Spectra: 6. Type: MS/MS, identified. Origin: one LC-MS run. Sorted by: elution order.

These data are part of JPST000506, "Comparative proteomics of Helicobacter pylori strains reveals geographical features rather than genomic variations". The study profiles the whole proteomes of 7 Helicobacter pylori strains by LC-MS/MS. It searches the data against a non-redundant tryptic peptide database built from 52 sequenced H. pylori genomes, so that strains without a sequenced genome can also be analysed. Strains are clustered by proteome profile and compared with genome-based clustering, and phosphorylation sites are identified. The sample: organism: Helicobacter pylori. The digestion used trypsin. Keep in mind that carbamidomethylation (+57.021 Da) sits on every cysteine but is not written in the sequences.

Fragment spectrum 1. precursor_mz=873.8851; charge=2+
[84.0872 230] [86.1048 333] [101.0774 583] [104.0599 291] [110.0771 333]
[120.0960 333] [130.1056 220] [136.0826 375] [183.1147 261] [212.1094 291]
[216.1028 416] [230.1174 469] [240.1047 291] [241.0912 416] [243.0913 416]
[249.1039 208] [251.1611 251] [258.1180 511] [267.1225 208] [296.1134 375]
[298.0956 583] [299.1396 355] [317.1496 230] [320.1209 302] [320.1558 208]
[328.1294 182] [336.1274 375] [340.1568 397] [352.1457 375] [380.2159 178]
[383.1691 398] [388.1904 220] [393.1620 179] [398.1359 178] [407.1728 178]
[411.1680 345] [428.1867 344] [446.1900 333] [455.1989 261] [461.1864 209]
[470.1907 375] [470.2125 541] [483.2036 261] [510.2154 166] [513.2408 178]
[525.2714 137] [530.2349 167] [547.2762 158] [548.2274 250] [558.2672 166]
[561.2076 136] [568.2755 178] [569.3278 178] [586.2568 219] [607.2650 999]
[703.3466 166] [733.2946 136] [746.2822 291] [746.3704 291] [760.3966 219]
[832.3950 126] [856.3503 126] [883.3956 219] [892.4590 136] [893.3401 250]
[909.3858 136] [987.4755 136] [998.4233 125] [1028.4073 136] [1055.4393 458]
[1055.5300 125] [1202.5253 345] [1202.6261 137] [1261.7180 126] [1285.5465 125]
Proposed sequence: TSQEVFGDYIHCYK
Estimated probability: 0.99
Other contenders: none
Modifications: only the fixed ones | Formula: C78H111N19O25S | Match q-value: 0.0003
Assigned peaks: 299.1396 is b3-H2O; 317.1496 is b3; 320.1209 is int. FGD; 428.1867 is b4-H2O; 446.1900 is b4; 470.2125 is y3; 607.2650 is y4; 703.3466 is y5-NH3; 883.3956 is y6; 998.4233 is y7; 1055.4393 is y8; 1202.5253 is y9

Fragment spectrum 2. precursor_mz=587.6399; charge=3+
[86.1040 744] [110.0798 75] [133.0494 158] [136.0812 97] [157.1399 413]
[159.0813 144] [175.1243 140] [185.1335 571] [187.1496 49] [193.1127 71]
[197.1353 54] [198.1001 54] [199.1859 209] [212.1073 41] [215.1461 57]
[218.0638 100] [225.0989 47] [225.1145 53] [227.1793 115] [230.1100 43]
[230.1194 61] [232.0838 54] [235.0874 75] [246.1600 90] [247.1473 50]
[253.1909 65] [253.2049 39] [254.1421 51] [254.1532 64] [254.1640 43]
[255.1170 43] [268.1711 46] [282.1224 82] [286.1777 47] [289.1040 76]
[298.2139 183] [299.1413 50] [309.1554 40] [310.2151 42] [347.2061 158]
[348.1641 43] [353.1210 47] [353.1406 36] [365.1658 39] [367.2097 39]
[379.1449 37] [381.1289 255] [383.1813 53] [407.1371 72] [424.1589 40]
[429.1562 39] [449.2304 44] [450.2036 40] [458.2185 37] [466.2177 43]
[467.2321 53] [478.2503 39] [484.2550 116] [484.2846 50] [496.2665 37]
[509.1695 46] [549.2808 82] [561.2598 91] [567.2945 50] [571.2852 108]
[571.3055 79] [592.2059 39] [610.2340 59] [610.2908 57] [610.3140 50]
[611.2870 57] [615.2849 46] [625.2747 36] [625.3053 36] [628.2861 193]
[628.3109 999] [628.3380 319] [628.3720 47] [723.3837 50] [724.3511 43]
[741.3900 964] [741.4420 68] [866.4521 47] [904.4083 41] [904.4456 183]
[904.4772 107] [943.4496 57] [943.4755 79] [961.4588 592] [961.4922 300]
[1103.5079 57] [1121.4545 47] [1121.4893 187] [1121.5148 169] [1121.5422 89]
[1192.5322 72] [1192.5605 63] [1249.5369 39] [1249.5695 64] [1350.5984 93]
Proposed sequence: ALLLTGACGYIGSHTAR
Estimated probability: 0.99
Other contenders: none
Modifications: only the fixed ones | Formula: C76H125N23O23S | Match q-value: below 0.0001 | Protein match: UDP-glucose 4-epimerase (galE, A0AAE7AP85) | Residues: 2-18 | Protein's organism: Helicobacter pylori
Assigned peaks: 175.1243 is y1; 185.1335 is b2; 212.1073 is int. TGA-H2O; 218.0638 is int. CG; 225.0989 is int. SH; 227.1793 is int. LL; 230.1100 is int. TGA; 246.1600 is y2; 282.1224 is int. GSH; 298.2139 is b3; 347.2061 is y3; 381.1289 is int. CGY; 467.2321 is y4-NH3; 484.2550 is y4; 561.2598 is y10²⁺; 571.2852 is y5; 610.3140 is y6-H2O; 611.2870 is y6-NH3; 625.3053 is y12²⁺; 628.3109 is y6; 723.3837 is y7-H2O; 724.3511 is y7-NH3; 741.3900 is y7; 904.4772 is y8; 943.4755 is y9-H2O; 961.4922 is y9; 1103.5079 is y10-H2O; 1121.5148 is y10; 1192.5605 is y11; 1249.5695 is y12; 1350.5984 is y13

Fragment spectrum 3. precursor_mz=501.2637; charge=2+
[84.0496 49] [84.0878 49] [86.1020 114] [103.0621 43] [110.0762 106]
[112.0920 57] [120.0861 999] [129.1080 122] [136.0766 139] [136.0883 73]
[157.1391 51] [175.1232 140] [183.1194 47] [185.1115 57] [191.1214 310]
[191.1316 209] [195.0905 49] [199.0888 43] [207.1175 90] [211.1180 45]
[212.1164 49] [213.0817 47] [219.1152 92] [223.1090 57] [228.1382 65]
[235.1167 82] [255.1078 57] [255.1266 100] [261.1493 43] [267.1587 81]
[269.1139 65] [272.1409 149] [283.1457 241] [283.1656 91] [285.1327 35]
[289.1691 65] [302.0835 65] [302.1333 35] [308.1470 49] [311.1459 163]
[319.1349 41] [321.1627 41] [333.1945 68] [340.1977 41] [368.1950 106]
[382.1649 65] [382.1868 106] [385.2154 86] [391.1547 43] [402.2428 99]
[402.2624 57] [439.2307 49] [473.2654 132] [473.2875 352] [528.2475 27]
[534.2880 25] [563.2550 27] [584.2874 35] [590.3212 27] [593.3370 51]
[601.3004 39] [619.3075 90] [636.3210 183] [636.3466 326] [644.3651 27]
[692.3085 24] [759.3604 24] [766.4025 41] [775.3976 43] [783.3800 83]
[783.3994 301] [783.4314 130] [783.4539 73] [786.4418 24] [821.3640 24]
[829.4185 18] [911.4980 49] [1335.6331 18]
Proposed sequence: AFFYALNR
Estimated probability: 0.99
Other contenders: none
Modifications: none | Formula: C49H68N12O11 | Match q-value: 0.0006
Assigned peaks: 136.0766 is immonium Y; 175.1232 is y1; 191.1214 is a2; 219.1152 is b2; 272.1409 is y2-NH3; 289.1691 is y2; 385.2154 is y3-NH3; 402.2428 is y3; 473.2875 is y4; 619.3075 is y5-NH3; 636.3466 is y5; 766.4025 is y6-NH3; 783.3994 is y6

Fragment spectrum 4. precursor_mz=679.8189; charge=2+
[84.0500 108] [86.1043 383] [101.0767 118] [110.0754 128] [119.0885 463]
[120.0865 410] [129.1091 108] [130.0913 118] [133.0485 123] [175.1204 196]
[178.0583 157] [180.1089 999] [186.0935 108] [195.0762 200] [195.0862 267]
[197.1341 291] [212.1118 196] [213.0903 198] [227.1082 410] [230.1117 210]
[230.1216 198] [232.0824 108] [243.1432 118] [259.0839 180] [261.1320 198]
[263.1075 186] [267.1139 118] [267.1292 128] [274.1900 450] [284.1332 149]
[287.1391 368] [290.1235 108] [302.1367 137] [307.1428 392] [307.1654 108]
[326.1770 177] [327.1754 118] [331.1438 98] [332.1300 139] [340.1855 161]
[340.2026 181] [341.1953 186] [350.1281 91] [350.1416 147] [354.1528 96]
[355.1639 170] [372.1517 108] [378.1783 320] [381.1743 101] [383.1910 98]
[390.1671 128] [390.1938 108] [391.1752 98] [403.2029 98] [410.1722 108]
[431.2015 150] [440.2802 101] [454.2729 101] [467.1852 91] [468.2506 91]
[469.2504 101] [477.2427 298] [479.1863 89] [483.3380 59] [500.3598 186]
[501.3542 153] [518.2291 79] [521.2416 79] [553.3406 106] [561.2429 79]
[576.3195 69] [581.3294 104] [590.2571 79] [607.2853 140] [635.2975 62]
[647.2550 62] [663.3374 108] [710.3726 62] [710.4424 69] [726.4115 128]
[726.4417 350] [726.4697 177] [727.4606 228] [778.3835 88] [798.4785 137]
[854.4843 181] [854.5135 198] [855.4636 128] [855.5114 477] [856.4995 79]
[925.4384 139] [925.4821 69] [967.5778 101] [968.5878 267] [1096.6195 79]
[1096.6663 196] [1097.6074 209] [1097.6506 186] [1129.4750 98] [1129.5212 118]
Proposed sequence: TQGFFDSVVACK
Estimated probability: 0.99
Other contenders: none
Modifications: only the fixed ones | Formula: C60H91N15O19S | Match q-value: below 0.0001
Assigned peaks: 130.0913 is y1-NH3; 213.0903 is b2-NH3; 230.1117 is b2; 287.1391 is b3; 290.1235 is y2-NH3; 307.1428 is y2; 378.1783 is y3; 381.1743 is y7-NH3²⁺; 477.2427 is y4; 576.3195 is y5; 663.3374 is y6; 778.3835 is y7; 925.4384 is y8; 1129.5212 is y10
Looks chimeric with: LM[+15.9949]ELGAPEIIVR/2 at m/z 678.88, with 175.1204 is y1; 274.1900 is y2; 390.1671 is b3; 500.3598 is y4; 726.4417 is y6; 854.5135 is y8; 967.5778 is y9; 1096.6195 is y10

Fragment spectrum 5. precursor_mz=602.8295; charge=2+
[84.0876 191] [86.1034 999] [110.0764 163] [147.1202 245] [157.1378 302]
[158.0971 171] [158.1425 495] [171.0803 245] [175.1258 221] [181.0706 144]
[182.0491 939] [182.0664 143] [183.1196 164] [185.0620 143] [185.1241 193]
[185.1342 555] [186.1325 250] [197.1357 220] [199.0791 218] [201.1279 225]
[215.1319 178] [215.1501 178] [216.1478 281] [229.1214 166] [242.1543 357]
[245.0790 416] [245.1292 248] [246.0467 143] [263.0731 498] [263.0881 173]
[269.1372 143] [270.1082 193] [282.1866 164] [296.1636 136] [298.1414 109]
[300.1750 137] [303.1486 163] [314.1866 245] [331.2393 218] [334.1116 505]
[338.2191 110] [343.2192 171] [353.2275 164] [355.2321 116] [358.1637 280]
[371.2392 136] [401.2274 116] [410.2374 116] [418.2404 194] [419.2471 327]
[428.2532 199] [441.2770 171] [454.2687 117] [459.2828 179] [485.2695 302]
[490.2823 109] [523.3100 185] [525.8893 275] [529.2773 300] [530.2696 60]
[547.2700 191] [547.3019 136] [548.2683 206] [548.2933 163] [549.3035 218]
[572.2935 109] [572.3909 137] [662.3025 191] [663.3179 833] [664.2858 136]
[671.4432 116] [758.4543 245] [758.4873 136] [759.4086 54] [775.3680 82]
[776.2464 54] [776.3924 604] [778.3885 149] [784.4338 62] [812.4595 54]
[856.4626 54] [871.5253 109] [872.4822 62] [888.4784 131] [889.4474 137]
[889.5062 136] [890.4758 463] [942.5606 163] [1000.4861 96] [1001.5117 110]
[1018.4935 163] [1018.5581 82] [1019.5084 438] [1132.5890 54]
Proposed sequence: DM[+15.9949]ALSVIQLAK
Estimated probability: 0.90
Other contenders: none
Modifications: oxidation on M2 | Formula: C52H93N13O17S | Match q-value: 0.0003 | Protein match: Adenosine deaminase (HP_0267, O25046) | Residues: 188-198 | Protein's organism: Helicobacter pylori
Assigned peaks: 147.1202 is y1; 201.1279 is y2-NH3; 263.0731 is b2; 270.1082 is b3-CH4SO; 331.2393 is y3; 334.1116 is b3; 371.2392 is y7-NH3²⁺; 459.2828 is y4; 572.3909 is y5; 671.4432 is y6; 758.4873 is y7; 856.4626 is b8-H2O

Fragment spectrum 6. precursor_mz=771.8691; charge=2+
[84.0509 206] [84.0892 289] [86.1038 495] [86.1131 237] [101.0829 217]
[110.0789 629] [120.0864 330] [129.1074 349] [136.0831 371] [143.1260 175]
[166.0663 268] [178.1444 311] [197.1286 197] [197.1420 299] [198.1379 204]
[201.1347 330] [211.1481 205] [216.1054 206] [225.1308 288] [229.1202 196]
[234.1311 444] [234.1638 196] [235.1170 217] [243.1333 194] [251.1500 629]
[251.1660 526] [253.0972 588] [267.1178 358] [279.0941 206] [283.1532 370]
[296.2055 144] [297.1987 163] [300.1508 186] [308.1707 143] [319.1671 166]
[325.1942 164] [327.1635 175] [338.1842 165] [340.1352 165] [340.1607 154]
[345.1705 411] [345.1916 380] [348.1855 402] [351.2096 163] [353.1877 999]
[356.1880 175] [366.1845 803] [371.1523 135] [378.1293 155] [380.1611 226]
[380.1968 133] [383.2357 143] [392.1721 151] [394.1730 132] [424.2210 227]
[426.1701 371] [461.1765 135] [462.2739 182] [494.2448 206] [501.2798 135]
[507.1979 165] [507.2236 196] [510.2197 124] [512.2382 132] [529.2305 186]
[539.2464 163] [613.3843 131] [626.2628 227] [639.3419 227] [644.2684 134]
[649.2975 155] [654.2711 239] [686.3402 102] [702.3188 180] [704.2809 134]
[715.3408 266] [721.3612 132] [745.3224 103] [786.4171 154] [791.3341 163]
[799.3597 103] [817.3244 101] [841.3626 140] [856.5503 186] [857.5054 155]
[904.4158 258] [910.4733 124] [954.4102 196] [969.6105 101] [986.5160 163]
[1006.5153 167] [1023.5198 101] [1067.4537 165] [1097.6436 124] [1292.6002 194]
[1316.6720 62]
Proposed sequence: IHDLYDFYIESK
Estimated probability: 0.90
Other contenders: none
Modifications: none | Formula: C73H103N15O22 | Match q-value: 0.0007
Assigned peaks: 251.1500 is b2; 338.1842 is a3; 345.1705 is y3-H2O; 366.1845 is b3; 639.3419 is y5; 715.3408 is y11²⁺; 786.4171 is y6; 904.4158 is b7; 1067.4537 is b8; 1292.6002 is y10